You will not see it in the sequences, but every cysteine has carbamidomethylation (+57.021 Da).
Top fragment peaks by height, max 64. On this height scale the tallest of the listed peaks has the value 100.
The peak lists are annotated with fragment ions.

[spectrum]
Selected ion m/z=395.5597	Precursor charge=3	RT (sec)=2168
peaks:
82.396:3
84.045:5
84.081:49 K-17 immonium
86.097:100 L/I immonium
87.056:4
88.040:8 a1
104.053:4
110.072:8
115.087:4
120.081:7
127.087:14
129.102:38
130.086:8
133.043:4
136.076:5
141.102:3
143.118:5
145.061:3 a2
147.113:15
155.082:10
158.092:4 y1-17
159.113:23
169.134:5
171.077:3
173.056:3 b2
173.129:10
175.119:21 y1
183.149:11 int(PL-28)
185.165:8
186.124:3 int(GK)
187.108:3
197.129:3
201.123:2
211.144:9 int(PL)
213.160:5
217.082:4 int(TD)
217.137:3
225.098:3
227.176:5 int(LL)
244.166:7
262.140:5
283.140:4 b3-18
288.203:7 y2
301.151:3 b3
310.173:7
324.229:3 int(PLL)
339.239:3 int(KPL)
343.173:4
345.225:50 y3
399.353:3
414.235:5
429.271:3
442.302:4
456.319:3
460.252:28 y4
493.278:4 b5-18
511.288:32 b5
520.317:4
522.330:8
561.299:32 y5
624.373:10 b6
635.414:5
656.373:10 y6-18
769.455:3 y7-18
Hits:
#1 DGKPLLTDGIR (99%)
Mods: none
Formula: C51H89N15O17
Calculated mass: 1183.6561 Da
Error: +1.0 ppm
Intensity explained: 61%
Bond coverage: 8 of 10
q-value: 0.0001
Protein match: Titin (A0A5K4F423)
Protein positions: 8083-8093
Precursor neutral mass: 1183.657 Da
Residues the ladder does not order: D1-G2, P4-L5

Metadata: Sample organism: Schistosoma mansoni. Sample details: material: esophageal fragment; time: adult, 45 days after mouse infection. Proteins were proteolysed with trypsin.